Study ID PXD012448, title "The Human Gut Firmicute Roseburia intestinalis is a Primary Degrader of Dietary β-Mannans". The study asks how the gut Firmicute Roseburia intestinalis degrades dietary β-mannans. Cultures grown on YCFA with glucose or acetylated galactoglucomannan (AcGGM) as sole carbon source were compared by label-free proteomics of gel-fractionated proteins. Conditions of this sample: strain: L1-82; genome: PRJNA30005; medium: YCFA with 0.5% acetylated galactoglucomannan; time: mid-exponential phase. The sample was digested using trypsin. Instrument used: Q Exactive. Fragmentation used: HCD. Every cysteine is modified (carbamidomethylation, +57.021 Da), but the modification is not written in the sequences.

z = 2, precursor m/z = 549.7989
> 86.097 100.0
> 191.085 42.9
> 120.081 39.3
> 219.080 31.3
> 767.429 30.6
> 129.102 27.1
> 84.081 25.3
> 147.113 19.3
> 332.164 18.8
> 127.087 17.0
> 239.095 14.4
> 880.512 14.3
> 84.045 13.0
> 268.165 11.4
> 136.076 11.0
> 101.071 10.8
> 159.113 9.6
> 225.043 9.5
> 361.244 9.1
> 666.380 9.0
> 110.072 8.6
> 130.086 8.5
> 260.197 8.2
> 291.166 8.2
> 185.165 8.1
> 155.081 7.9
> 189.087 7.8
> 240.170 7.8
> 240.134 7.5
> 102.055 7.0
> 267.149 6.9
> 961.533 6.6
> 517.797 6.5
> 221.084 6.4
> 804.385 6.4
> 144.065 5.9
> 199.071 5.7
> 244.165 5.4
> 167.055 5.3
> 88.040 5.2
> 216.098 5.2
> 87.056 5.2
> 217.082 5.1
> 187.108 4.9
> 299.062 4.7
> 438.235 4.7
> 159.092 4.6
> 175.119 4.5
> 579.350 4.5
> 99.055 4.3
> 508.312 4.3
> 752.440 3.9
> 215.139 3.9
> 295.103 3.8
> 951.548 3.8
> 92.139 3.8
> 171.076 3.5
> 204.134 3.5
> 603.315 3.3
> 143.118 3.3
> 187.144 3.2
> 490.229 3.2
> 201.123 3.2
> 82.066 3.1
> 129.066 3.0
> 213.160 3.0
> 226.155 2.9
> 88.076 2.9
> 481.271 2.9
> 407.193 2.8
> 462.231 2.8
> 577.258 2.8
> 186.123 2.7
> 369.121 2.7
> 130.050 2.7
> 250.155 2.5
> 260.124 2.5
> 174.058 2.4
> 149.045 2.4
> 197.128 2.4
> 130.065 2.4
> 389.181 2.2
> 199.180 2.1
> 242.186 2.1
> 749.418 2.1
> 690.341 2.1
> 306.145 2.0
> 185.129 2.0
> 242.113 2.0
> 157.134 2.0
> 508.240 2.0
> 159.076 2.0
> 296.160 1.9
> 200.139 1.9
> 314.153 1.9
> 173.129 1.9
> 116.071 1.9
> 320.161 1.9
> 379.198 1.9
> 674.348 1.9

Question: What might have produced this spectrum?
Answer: M[Oxidation]AITSAFTLK (0.99)

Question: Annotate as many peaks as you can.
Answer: 84.081 K-NH3 immonium, 86.097 L/I immonium, 120.081 F immonium, 129.102 y1-H2O, 130.086 y1-NH3, 147.113 y1, 155.081 b2-CH4SO, 157.134 int AI-CO, 159.076 int SA, 171.076 int TS-H2O, 185.129 int AI, 187.144 int IT-CO, 189.087 int TS, 191.085 a2, 197.128 int IT-H2O, 215.139 int IT, 219.080 b2, 242.113 int TSA-H2O, 242.186 y2-H2O, 260.124 int TSA, 260.197 y2, 268.165 b3-CH4SO, 306.145 int SAF, 314.153 b3-H2O, 320.161 int AFT, 332.164 b3, 361.244 y3, 407.193 int TSAF, 508.312 y4, 517.797 precursor-CH4SO^2, 579.350 y5, 666.380 y6, 674.348 b7-CH4SO, 749.418 y7-H2O, 767.429 y7, 880.512 y8, 951.548 y9

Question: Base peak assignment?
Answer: Ion L/I immonium is the peak at m/z 86.097: the immonium ion of leucine or isoleucine.

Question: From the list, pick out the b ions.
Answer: b2 and b3.